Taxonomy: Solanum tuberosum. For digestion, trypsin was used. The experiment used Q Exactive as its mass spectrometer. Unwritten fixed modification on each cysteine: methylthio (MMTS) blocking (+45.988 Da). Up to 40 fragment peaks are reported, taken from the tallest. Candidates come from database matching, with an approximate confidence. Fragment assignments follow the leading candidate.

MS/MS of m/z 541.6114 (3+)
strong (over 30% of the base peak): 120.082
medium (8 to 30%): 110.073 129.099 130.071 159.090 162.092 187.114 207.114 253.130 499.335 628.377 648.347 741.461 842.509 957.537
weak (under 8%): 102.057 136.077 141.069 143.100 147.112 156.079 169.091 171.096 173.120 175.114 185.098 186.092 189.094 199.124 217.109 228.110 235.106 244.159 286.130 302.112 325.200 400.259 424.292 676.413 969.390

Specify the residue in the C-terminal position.
It is lysine (K).

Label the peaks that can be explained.
y1+ +K = 147.112, y4+ +VRP = 499.335, y5+ +E = 628.377, y6+ +L = 741.461, y7+ +T = 842.509, y8+ +D = 957.537, b2+ +FS = 235.106, a2+ = 207.114, int WD = 302.112, Imm-F = 120.082, Imm-W = 159.090

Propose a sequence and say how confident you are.
1. FSTGSWDTLEVRPK (prob. 99%)

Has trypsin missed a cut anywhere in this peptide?
No.

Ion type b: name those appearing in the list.
b2.

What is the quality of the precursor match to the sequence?
From the calculated m/z, 541.6106, an error of +1.4 ppm follows.